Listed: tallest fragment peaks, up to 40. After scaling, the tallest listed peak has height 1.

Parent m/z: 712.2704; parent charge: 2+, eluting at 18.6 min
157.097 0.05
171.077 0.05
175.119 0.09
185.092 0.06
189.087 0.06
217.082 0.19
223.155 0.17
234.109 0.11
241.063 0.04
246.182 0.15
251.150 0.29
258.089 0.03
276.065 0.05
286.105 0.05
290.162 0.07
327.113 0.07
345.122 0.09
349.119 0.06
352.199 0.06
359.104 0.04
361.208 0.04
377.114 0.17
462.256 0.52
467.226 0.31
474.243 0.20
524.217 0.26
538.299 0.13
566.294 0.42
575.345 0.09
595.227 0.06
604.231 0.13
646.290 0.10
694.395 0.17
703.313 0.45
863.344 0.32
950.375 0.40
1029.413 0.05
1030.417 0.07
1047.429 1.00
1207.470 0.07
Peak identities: y1 at 175.119 | y4 at 474.243 | y6 at 646.290 | y7 at 703.313 | y8 at 863.344 | y9 at 950.375 | y10 at 1047.429 | y10++ at 524.217 | y11++ at 604.231 | b2 at 217.082 | b3 at 377.114 | y10-H2O at 1029.413 | y11-H2O++ at 595.227 | b3-H2O at 359.104 | a2 at 189.087 | a3 at 349.119 | PS-CO internal at 157.097 | PS internal at 185.092 | C[Carbamidomethyl]P internal at 258.089 | DC[Carbamidomethyl] internal at 276.065 | C[Carbamidomethyl]PS-H2O internal at 327.113 | C[Carbamidomethyl]PS internal at 345.122
Interpretation: TDC[Carbamidomethyl]PSC[Carbamidomethyl]GGDNNAR, very strong
Precursor mass error: +0.7 ppm; Explained intensity: 58%; Bonds covered: 8 of 12; Protein's organism: Bombyx mori

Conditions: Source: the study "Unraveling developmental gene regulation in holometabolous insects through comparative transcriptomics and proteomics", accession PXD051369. Sample organism: Bombyx mori. Sample conditions: material: whole animal; time: egg, freshly laid (white); stage: egg. For digestion, trypsin was used. Setup: Orbitrap Exploris 480, HCD.